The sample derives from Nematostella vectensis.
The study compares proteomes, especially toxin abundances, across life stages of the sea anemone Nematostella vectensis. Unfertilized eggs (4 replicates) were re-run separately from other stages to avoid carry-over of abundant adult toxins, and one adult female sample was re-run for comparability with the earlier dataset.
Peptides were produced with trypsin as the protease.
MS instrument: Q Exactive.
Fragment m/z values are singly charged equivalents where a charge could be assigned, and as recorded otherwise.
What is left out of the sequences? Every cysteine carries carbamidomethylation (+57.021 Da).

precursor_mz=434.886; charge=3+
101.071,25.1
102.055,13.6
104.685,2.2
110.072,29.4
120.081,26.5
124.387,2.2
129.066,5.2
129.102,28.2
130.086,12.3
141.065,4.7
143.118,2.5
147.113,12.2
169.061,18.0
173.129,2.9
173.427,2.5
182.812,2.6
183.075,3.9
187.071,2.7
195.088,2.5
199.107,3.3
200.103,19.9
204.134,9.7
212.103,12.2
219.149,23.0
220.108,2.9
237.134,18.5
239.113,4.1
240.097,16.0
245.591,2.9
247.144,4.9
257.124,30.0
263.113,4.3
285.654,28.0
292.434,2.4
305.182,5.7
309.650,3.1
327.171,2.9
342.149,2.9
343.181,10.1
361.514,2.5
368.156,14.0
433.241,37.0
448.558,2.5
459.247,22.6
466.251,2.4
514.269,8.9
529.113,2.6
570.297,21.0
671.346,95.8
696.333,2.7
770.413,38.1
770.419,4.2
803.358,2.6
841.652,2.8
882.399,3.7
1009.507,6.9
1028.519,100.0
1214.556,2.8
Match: EGAQFVTHGATGK [almost certain, 99%]
Modifications: none; Molecular formula: C56H87N17O19; Share of listed intensity explained: 84%; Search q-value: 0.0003; Protein: Argininosuccinate synthase (NEMVEDRAFT_v1g173898, A7SSL8); Taxon: Nematostella vectensis; Neutral mass: 1301.636 Da; Residues whose order the peaks leave open: E1-G2, A3-Q4, G9-A10
Explained peaks:
* 101.071 = imm Q
* 102.055 = a1
* 110.072 = imm H
* 120.081 = imm F
* 129.066 = internal-GA
* 129.102 = y1-H2O
* 130.086 = y1-NH3
* 147.113 = y1
* 169.061 = b2-H2O
* 187.071 = b2
* 195.088 = internal-HG
* 200.103 = internal-AQ
* 204.134 = y2
* 219.149 = internal-FV-CO
* 239.113 = internal-TH
* 240.097 = b3-H2O
* 247.144 = internal-FV
* 257.124 = internal-GAQ
* 285.654 = y6^2+
* 305.182 = y3
* 327.171 = y7-H2O^2+
* 368.156 = b4-H2O
* 433.241 = y5
* 459.247 = y9^2+
* 514.269 = y10-H2O^2+
* 570.297 = y6
* 671.346 = y7
* 770.413 = y8
* 1028.519 = y10-NH3